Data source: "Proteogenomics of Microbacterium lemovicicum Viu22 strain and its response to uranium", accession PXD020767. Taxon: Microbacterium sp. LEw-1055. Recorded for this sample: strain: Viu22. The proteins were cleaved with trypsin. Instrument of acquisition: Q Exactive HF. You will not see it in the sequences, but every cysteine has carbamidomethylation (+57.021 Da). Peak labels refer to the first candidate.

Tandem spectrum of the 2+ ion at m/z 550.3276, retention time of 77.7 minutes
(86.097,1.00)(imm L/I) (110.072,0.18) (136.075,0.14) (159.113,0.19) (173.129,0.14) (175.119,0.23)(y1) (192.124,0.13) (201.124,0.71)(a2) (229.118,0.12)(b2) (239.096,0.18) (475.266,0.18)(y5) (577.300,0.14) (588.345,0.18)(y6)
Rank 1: EVLGLLAAASR - fairly high
Formula: C48H86N14O15 | Order taken from the database: E1-V2, L3-L5, A7-S10